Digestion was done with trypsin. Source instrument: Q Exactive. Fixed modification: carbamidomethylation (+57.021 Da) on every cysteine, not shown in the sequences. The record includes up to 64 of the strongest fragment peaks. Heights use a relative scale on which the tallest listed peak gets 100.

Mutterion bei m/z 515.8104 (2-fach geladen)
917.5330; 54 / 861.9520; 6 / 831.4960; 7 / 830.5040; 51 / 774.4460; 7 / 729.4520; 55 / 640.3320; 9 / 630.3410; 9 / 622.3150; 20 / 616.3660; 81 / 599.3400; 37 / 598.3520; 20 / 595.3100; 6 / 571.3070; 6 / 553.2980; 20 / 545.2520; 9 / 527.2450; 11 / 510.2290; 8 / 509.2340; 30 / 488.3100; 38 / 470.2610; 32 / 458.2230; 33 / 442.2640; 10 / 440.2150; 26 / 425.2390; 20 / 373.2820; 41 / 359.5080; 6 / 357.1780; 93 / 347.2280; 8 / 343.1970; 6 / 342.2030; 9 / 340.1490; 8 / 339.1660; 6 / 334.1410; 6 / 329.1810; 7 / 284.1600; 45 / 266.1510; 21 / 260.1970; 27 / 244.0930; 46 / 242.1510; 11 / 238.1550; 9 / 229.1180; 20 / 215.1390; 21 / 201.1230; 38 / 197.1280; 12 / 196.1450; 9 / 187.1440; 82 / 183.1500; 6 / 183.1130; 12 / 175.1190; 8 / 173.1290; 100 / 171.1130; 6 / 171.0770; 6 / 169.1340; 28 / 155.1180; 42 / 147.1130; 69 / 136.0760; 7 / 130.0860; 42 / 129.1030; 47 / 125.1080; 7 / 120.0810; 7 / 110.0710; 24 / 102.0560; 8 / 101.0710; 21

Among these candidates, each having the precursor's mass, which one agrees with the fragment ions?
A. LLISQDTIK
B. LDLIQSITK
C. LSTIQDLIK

C - LSTIQDLIK. Matched ions (b and y): 3 for A, 4 for B and 9 for C.

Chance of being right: 99%
Fragment ions:
Q immonium	101.07
y1-H2O	129.10
y1-NH3	130.09
y1	147.11
a2	173.13
b2-H2O	183.11
int. TI-CO	187.14
int. TI-H2O	197.13
b2	201.12
int. TI	215.14
int. DL	229.12
int. IQ	242.15
int. QD	244.09
y2	260.20
b3-H2O	284.16
int. DLI	342.20
int. TIQ	343.20
int. IQD	357.18
y3	373.28
int. TIQD	458.22
int. IQDL	470.26
y4	488.31
y5-H2O	598.35
y5-NH3	599.34
y5	616.37
b6-H2O	640.33
y6	729.45
y7	830.50
y8	917.53